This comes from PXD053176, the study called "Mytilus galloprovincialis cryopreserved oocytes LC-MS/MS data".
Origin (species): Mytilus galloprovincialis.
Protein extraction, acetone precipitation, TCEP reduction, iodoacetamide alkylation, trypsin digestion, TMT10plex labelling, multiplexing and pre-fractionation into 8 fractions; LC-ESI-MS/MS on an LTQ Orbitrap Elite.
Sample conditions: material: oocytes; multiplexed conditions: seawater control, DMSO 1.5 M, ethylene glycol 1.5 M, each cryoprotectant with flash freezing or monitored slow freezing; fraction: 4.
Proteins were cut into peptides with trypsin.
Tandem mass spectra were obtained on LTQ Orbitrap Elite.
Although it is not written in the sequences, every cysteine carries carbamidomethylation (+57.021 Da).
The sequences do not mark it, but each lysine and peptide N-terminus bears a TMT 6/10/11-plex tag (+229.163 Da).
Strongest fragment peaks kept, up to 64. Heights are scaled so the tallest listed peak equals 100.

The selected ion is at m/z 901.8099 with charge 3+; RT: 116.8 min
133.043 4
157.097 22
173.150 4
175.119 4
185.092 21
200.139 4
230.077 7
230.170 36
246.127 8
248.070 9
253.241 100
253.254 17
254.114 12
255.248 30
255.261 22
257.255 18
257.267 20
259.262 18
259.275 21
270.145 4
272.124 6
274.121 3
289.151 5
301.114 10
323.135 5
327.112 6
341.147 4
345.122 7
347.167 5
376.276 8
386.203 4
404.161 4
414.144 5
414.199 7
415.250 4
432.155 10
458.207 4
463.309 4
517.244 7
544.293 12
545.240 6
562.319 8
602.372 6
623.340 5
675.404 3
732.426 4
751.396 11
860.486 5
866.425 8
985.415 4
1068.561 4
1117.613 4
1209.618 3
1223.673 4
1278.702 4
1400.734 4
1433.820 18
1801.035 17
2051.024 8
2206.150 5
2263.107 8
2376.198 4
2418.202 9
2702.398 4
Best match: GQFIGQIDAGSPADAGGLKDGDR
Probability correct: 90%
Competing matches: none in contention
Mods: only the fixed ones
Elemental formula: C110[13C]8H189N31[15N]2O39
Matched intensity: 12%
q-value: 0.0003
Organism: Mytilus galloprovincialis
Measured neutral mass: 2702.408 Da
Stretches of unproven order: G1-Q2, I7-P12, A13-D14, A15-D20, G21-D22
Matched peaks:
175.12 → y(1)
230.17 → tag ion
347.17 → y(3)
415.25 → b(2)
562.32 → b(3)
675.40 → b(4)
732.43 → b(5)
860.49 → b(6)
1117.61 → y(9)
1400.73 → b(12)